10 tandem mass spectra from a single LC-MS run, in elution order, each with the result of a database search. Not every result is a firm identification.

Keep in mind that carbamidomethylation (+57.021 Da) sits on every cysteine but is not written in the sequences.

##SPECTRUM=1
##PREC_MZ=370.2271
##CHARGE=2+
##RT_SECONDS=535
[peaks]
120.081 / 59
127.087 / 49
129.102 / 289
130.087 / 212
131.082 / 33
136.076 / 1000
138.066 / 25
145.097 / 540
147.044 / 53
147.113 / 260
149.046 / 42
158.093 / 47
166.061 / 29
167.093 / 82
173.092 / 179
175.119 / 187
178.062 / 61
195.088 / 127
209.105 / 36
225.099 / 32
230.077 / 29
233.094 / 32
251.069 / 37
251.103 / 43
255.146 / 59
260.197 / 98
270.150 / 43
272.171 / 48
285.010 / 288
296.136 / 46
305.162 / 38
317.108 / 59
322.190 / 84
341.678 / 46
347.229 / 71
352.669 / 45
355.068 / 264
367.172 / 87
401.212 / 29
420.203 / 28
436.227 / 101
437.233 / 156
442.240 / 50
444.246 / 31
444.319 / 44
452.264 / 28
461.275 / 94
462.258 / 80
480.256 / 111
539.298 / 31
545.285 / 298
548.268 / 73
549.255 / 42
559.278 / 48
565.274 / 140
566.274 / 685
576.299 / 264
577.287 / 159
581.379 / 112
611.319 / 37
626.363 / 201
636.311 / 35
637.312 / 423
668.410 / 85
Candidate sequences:
* ASHALIK - high
Source protein: Unconventional myosin-Ib (MYO1B, O43795); Residues: 545-551
Matched peaks: y1-H2O 129.102, y1-NH3 130.087, a2 131.082, y1 147.113, y2 260.197, b3 296.136, b4 367.172, y4 444.319, a5 452.264, b5 480.256, y5 581.379, y6 668.410

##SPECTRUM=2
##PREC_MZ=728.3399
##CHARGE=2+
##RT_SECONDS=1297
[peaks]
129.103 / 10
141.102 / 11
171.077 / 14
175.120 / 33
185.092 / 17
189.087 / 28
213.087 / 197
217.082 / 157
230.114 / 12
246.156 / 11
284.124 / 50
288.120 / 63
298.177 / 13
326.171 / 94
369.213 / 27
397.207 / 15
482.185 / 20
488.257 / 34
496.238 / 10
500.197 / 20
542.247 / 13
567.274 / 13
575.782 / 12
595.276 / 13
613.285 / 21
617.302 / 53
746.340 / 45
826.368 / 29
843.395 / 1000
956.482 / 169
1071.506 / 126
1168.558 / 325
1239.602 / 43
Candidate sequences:
* TDAPDLPEENQAR - very high
Source protein: Complement C5 (C5, P01031); Residues: 437-449
Matched peaks: y1 175.120, PD-CO internal 185.092, a2 189.087, PD internal 213.087, b2 217.082, y2 246.156, DAP internal 284.124, b3 288.120, PDL internal 326.171, APDL internal 397.207, b5-H2O 482.185, y4 488.257, b5 500.197, y10-H2O++ 575.782, b6-H2O 595.276, b6 613.285, y5 617.302, y6 746.340, y7-NH3 826.368, y7 843.395, y8 956.482, y9 1071.506, y10 1168.558, y11 1239.602

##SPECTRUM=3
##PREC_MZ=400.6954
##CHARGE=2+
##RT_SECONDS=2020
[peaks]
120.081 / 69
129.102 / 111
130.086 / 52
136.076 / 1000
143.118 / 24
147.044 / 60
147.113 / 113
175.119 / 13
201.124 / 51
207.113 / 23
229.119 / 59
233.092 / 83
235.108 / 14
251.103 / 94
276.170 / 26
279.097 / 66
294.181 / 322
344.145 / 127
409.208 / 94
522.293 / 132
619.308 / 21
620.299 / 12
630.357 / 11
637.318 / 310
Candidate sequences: no reliable match

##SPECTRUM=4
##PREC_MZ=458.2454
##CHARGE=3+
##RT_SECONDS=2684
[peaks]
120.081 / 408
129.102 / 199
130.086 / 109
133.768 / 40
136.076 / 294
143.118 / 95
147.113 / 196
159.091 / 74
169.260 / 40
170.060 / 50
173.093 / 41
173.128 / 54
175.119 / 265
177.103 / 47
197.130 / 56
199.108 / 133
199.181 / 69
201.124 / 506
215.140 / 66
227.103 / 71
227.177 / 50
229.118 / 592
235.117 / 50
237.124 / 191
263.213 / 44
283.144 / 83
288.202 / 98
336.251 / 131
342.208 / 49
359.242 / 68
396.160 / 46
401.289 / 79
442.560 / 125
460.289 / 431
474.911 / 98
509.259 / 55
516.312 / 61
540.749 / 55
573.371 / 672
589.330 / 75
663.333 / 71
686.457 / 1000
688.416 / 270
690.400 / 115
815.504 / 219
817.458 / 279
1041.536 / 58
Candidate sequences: no peptide assigned

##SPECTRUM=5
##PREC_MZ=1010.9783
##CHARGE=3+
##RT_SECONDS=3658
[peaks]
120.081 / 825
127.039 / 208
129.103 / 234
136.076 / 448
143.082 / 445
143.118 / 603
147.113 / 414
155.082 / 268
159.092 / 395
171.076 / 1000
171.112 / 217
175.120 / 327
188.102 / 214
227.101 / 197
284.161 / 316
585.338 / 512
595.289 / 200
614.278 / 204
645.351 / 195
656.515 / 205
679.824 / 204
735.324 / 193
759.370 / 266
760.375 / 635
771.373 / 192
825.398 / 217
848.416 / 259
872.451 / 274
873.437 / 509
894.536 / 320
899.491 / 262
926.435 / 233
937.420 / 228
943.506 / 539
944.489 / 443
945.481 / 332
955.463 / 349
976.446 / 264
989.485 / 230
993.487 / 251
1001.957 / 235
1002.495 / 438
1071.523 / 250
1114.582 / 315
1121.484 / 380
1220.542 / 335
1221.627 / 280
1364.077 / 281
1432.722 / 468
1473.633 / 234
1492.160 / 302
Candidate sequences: unidentified

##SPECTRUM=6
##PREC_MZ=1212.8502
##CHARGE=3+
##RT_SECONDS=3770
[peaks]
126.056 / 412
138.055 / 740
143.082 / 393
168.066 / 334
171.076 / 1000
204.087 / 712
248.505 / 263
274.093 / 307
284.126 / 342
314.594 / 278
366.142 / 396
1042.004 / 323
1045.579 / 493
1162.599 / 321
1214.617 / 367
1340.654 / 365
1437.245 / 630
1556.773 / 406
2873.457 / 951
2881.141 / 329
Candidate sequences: no peptide assigned

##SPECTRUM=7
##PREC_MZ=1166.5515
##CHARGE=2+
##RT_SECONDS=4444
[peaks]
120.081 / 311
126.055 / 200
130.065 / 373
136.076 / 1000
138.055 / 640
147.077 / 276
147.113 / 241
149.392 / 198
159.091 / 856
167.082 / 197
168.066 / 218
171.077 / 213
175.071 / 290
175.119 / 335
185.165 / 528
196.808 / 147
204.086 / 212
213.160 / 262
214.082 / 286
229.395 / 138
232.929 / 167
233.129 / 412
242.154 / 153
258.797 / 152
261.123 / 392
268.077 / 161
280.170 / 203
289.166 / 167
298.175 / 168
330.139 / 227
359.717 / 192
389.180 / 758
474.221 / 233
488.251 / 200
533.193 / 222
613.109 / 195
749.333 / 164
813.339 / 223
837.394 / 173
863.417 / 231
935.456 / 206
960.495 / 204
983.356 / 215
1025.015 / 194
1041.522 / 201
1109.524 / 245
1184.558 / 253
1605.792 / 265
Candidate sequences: no peptide assigned

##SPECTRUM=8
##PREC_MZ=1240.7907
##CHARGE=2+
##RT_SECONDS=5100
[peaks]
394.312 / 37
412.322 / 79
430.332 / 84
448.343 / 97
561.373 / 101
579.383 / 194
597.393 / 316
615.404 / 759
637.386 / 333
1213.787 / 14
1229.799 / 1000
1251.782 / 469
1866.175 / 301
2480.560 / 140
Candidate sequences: none found

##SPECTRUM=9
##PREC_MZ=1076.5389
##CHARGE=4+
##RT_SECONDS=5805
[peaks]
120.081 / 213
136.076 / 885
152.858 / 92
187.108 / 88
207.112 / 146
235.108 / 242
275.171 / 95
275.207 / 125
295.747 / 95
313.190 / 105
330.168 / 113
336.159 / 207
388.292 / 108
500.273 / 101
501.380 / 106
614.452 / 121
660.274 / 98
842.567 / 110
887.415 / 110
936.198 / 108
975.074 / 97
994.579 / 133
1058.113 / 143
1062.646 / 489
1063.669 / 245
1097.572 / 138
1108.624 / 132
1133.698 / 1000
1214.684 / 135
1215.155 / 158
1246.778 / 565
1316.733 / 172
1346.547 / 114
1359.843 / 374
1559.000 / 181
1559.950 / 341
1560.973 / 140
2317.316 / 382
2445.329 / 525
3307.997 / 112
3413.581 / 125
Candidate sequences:
* SFTLDFGDYQDGYYSVQTTEGEQIAQLIAGYIDIILKK - high
Source protein: Talin-1 (TLN1, Q9Y490); Residues: 365-402
Matched peaks: imm F 120.081, imm Y 136.076, SV internal 187.108, a2 207.112, b2 235.108, y2 275.207, TLD internal 330.168, b3 336.159, y3 388.292, y4 501.380, y5 614.452, y7 842.567, y19++ 1058.113, y9 1062.646, y20++ 1108.624, y10 1133.698, y22-NH3++ 1214.684, y11 1246.778, b12 1346.547, y12 1359.843, y21 2317.316, y22 2445.329

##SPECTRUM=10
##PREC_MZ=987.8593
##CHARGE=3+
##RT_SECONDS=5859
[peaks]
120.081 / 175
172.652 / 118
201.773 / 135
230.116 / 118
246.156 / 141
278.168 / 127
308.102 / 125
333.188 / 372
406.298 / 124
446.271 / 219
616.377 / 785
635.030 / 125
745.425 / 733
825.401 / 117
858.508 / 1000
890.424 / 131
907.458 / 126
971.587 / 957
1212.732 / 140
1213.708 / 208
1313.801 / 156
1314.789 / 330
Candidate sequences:
* MAAAFNTTVAALEDELTQLILEGLISAR - high
Source protein: COP9 signalosome complex subunit 1 (GPS1, Q13098); Residues: 389-416
Matched peaks: imm F 120.081, TQ internal 230.116, y2 246.156, y3 333.188, y4 446.271, y6 616.377, y7 745.425, y8 858.508, y9 971.587, y11 1212.732

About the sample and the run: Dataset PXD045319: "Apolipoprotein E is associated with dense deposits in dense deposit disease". The sample was obtained from Homo sapiens. FFPE kidney sections; glomeruli laser-microdissected, heat-extracted in Tris/zwittergent, reduced (TCEP), alkylated, trypsin/LysC digested; nanoLC C18 80-min gradient, DDA on Orbitrap Exploris 480 or Q Exactive HF. Experimental condition: material: laser-microdissected glomeruli (FFPE kidney biopsy). Digestion protease: trypsin.